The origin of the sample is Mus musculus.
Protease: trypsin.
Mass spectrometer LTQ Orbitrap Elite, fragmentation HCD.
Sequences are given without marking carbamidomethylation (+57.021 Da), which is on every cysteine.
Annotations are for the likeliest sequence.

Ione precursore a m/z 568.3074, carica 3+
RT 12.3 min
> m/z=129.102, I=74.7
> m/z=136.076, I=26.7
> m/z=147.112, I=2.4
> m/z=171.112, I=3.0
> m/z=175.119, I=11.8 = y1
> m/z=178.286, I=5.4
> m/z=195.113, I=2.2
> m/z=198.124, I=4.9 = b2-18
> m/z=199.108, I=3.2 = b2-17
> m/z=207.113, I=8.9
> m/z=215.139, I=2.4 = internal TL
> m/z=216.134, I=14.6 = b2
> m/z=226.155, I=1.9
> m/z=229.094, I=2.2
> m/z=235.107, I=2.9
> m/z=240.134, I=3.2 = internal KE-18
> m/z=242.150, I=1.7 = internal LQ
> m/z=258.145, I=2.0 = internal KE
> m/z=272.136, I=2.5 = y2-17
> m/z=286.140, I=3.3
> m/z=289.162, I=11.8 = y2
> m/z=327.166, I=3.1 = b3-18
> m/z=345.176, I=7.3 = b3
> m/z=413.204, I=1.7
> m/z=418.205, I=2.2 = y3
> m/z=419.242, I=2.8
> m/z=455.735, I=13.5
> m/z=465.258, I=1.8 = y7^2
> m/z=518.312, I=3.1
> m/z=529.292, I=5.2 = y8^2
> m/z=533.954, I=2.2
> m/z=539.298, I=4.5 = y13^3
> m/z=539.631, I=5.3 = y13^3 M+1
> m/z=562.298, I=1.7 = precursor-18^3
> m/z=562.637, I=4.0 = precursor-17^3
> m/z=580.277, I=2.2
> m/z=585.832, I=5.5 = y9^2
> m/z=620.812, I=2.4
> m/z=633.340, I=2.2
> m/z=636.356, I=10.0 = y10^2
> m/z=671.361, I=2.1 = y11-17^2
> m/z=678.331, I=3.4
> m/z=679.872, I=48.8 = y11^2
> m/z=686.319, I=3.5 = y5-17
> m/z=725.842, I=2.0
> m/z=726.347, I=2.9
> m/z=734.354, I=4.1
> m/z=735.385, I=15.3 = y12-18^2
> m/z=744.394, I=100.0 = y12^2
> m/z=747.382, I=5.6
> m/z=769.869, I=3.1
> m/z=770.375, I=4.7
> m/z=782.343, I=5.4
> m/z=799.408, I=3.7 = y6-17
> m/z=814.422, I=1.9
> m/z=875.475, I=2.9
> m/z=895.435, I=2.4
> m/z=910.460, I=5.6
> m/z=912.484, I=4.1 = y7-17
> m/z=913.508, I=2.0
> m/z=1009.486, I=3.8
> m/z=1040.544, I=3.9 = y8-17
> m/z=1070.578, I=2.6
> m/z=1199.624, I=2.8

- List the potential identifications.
  #1 SKESTLQLIREENR - 99%